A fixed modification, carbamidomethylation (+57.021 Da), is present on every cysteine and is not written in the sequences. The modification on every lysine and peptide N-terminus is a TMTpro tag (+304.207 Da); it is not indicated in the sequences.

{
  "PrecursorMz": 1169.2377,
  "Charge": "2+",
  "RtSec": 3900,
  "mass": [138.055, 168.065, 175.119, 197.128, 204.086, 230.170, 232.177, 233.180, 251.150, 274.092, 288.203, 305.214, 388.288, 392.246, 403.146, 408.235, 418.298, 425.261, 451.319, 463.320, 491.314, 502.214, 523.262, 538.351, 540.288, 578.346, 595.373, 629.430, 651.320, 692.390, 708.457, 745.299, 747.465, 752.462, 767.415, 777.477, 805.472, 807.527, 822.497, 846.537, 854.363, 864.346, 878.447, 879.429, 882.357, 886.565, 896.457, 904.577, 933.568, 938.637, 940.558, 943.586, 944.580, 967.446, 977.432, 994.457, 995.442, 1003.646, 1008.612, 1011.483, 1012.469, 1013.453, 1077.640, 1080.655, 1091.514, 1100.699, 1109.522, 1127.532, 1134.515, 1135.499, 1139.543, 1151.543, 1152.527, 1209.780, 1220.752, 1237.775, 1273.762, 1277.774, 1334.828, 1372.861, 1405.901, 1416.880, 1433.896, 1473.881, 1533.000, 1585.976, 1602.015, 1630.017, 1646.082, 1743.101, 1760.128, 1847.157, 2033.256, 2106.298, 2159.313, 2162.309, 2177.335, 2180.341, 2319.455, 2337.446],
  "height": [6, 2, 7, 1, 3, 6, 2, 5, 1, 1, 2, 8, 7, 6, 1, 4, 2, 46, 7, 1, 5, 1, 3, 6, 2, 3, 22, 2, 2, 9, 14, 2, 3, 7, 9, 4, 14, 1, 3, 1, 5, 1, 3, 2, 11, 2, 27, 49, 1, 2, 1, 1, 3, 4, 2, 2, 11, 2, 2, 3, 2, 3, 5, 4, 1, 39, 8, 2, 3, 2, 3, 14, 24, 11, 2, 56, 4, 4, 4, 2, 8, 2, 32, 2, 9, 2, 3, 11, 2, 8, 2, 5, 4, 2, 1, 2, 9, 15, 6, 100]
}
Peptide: SVSNLKPVPVIGSK
Assignment confidence: almost certain, 99%
Molecular formula: C88[13C]21H188N20[15N]6O28; Theoretical neutral mass: 2336.4613 Da; Error: -0.2 ppm; Intensity explained: 45%; Bonds covered: 13 of 13; Protein: Saccharopine dehydrogenase-like oxidoreductase (Sccpdh, Q6AY30); Protein's organism: Rattus norvegicus; Precursor neutral mass: 2336.461 Da; Order not shown by the fragments: none
Fragment annotation: 451.319 y1+; 538.351 y2+; 595.373 y3+; 708.457 y4+; 807.527 y5+; 904.577 y6+; 1003.646 y7+; 1100.699 y8+; 1533.000 y9+; 1646.082 y10+; 1760.128 y11+; 1847.157 y12+; 392.246 b1+; 491.314 b2+; 578.346 b3+; 692.390 b4+; 805.472 b5+; 1237.775 b6+; 1334.828 b7+; 1433.896 b8+; 1630.017 b10+; 1743.101 b11+; 886.565 y6-H2O+; 1220.752 b6-NH3+; 1416.880 b8-NH3+; 463.320 a2+; 777.477 a5+; 1209.780 a6+; 1405.901 a8+; 1602.015 a10+; 629.430 int KPV; 747.465 int SNLK; 305.214 tag ion

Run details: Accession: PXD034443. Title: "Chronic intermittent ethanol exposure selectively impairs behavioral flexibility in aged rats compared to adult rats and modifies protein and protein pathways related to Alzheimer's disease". Taxonomy: Rattus norvegicus. Sample conditions: material: hippocampus; time: aged (70 weeks old at start); tmt mix: ethanol gavage and water gavage rats; fraction: 22. Proteolytic enzyme: trypsin. The mass spectrometer used for acquisition was Q Exactive HF.